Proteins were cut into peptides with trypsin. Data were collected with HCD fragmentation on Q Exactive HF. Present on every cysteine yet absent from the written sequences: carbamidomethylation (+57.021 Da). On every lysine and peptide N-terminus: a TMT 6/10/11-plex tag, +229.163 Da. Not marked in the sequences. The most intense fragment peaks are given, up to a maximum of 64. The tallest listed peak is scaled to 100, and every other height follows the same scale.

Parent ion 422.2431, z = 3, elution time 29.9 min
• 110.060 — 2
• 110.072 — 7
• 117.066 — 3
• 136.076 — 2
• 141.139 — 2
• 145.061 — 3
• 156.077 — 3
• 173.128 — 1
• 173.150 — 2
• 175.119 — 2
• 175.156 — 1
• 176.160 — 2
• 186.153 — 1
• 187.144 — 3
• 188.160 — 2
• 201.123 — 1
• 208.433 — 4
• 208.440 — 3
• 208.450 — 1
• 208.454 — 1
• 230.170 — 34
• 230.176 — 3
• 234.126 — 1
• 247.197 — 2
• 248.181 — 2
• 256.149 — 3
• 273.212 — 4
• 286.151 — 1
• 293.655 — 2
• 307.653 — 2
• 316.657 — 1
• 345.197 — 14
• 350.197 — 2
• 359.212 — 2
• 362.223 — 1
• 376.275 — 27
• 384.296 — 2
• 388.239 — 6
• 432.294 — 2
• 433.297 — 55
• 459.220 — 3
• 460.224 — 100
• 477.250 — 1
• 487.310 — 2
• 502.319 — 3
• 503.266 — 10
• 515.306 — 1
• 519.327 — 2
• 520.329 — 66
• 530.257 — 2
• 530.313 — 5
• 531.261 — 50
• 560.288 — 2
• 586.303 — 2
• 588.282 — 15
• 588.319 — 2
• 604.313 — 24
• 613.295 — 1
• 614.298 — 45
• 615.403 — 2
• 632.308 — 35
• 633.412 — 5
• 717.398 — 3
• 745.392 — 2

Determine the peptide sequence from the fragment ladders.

The precursor has m/z 422.2431 and charge 3+, which gives a neutral mass of 1263.707 Da.

y series, reading in from the C-terminus, initial value water plus a proton (19.018):
y1 376.275: +357.257 = K(+229.16)
y2 433.297: +57.022 = G
y3 520.329: +87.032 = S
y4 633.412: +113.083 = L/I
Going from the last y ion to the whole peptide (MH+): 631.30 = an unresolved gap

b series, reading in from the N-terminus, initial value a proton (1.007):
b1 345.197: +344.190 = D with the terminal +229.16
b2 460.224: +115.027 = D
b3 531.261: +71.037 = A
b4 632.308: +101.047 = T
b5 745.392: +113.084 = L/I
Gap from the last b ion to MH+ - H2O: 501.31 = an unresolved gap

Match: DDATLSGK, calculated mass 1263.708 Da. The masses do not tell L from I, so that choice is not read from the ladders.

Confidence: very high, 99%
Labelled peaks:
117.066	internal-SG-CO
145.061	internal-SG
173.128	internal-LS-CO
201.123	internal-LS
230.170	cleaved tag
345.197	b1
376.275	y1
433.297	y2
460.224	b2
502.319	y3-H2O
503.266	a3
520.329	y3
531.261	b3
604.313	a4
614.298	b4-H2O
615.403	y4-H2O
632.308	b4
633.412	y4
717.398	a5
745.392	b5